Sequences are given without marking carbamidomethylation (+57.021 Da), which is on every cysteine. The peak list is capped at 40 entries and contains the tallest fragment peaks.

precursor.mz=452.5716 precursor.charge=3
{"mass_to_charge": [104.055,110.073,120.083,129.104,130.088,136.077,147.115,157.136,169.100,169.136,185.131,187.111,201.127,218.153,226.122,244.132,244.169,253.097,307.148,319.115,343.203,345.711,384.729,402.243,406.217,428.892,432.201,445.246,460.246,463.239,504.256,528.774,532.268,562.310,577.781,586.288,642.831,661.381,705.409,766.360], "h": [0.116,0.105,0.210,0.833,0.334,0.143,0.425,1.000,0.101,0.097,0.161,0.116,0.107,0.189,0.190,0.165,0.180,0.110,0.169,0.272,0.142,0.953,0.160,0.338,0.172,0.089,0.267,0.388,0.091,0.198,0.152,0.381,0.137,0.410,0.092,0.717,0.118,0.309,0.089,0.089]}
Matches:
#1 AIDHLREN[+0.9840]GMAK, 95%
Error: +19.6 ppm
Protein match: Elongation factor Ts (tsf, A0A2R8A0E4)
Location: 37-48
Species: Carnobacterium divergens
Precursor neutral mass: 1354.693 Da
Order taken from the database: L5-N8
Fragment matches: 157.136: a2, 129.104: y1-H2O, 586.288: y10²⁺, 147.115: y1, 528.774: y9²⁺, 130.088: y1-NH3, 218.153: y2, 406.217: y4, 185.131: b2, 504.256: b9²⁺, 642.831: y11²⁺, 104.055: Imm-M, 201.127: y2-NH3, 110.073: Imm-H, 577.781: y10-NH3²⁺, 460.246: y8²⁺, 428.892: y11³⁺

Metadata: The sample: material: bacterial cells; medium: meat simulation medium; time: exponential growth phase. Digest: trypsin. Acquisition: HCD on Q Exactive HF-X.